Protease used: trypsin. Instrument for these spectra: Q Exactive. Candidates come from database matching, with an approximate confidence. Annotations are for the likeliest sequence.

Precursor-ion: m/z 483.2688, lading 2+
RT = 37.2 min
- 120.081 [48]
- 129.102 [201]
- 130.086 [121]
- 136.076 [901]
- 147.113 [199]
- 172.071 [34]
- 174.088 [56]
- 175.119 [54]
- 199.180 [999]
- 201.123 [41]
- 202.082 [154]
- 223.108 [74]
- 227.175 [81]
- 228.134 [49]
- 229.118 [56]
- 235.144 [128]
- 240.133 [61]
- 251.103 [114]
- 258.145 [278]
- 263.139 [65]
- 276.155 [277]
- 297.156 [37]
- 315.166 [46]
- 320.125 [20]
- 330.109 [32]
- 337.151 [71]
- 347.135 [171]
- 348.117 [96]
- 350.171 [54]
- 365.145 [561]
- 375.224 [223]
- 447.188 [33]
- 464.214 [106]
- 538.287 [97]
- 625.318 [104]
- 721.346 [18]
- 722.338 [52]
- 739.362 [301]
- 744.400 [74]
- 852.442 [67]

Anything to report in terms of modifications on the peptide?
No reportable modification.

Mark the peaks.
147.11 = y1 +K; 276.16 = y2 +E; 375.22 = y3 +V; 538.29 = y4 +Y; 625.32 = y5 +S; 739.36 = y6 +N; 852.44 = y7 +I; 227.18 = b2 +LI; 129.10 = y1-H2O; 130.09 = y1-NH3; 258.15 = y2-H2O; 721.35 = y6-H2O; 722.34 = y6-NH3; 199.18 = a2; 174.09 = int(NS-CO); 201.12 = int(VE-CO); 202.08 = int(NS); 223.11 = int(SY-CO); 228.13 = int(IN); 229.12 = int(VE); 235.14 = int(YV-CO); 251.10 = int(SY); 263.14 = int(YV); 297.16 = int(INS-H2O); 315.17 = int(INS); 347.14 = int(NSY-H2O); 350.17 = int(SYV); 365.15 = int(NSY); 464.21 = int(NSYV); 136.08 = Imm-Y

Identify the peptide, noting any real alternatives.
{"LINSYVEK": 0.99}